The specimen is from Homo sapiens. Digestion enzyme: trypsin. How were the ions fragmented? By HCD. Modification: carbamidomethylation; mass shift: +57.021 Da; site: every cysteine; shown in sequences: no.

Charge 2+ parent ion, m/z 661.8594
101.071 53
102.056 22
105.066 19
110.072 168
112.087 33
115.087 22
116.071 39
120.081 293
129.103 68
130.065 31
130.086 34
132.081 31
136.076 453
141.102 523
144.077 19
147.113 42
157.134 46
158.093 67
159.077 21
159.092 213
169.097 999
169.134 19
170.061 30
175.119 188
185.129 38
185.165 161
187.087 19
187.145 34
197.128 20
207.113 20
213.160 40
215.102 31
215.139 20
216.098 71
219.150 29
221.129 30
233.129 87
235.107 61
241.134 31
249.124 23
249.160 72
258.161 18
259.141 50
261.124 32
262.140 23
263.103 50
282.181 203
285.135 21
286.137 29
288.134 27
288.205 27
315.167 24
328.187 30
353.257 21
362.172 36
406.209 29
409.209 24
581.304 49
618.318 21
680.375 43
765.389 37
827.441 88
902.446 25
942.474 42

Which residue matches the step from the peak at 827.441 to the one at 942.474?
Difference 115.033, in line with aspartate (D) (residue mass 115.027).

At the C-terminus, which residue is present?
R = arginine.

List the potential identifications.
* PALVDFVGTFTR [confident]

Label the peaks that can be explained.
immonium R-NH3: 112.087
immonium F: 120.081
a2+: 141.102
int. AL-CO: 157.134
y1-NH3+: 158.093
int. GT: 159.077
b2+: 169.097
y1+: 175.119
int. AL: 185.129
int. LV-CO: 185.165
int. LV: 213.160
int. VD: 215.102
int. TF-CO: 221.129
int. DF-CO: 235.107
int. TF: 249.124
y2-NH3+: 259.141
int. DF: 263.103
b3+: 282.181
int. LVD: 328.187
int. VDF: 362.172
y3-NH3+: 406.209
y5+: 581.304
y6+: 680.375
y7+: 827.441
y8+: 942.474

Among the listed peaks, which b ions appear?
b2 and b3.

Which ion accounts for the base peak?
Assignment for m/z 169.097: b2+, i.e. the first 2 residues (PA), charge 1+.